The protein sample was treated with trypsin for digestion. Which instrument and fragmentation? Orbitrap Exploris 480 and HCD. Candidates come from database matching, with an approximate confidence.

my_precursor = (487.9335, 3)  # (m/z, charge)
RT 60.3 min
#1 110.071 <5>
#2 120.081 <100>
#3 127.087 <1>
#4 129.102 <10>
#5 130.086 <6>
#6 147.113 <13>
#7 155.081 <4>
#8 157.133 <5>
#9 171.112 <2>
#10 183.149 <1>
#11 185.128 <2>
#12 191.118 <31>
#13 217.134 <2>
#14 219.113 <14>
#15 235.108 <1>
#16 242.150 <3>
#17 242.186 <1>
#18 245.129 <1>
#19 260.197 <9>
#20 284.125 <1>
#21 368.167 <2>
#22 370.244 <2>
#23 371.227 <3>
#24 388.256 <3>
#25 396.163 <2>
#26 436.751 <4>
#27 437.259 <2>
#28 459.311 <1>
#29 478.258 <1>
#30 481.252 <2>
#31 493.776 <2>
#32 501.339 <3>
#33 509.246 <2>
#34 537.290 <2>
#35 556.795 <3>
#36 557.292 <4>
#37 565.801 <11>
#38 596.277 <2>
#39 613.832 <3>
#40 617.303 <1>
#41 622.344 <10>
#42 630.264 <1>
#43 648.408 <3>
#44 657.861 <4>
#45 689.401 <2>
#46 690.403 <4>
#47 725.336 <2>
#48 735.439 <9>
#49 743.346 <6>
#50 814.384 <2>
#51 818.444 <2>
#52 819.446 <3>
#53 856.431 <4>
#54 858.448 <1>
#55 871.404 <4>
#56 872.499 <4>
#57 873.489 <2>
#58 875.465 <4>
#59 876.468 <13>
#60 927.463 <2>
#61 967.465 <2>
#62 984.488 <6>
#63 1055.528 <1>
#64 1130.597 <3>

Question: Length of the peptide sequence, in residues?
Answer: Residues: 13.

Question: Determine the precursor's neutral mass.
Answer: From (m/z − 1.00728) × 3 we get 1460.779 Da.

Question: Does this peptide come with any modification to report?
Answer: No modification to report.

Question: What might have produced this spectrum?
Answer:
#1 FALGSNHSFLQLK, 99%

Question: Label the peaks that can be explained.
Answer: y1 (147.113) | y2 (260.197) | y3 (388.256) | y4 (501.339) | y5 (648.408) | y6 (735.439) | y7 (872.499) | y7²⁺ (436.751) | y8²⁺ (493.776) | y9²⁺ (537.290) | y10 (1130.597) | y10²⁺ (565.801) | y11²⁺ (622.344) | y12²⁺ (657.861) | b2 (219.113) | b8 (814.384) | y1-H2O (129.102) | y1-NH3 (130.086) | y2-H2O (242.186) | y3-H2O (370.244) | y3-NH3 (371.227) | y10-H2O²⁺ (556.795) | y10-NH3²⁺ (557.292) | y11-NH3²⁺ (613.832) | a2 (191.118) | int AL-CO (157.133) | int LG (171.112) | int AL (185.128) | int SF (235.108) | int LQ (242.150) | int GSNH (396.163) | Imm-H (110.071) | Imm-F (120.081)

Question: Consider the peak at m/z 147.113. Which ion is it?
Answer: The ion y1 accounts for m/z 147.113: the last residue (K), charge 1+.

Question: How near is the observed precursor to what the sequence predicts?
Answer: The computed m/z is 487.9331; the error is therefore +0.7 ppm.

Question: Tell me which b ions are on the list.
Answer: b2 and b8.

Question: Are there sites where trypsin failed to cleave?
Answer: It has none.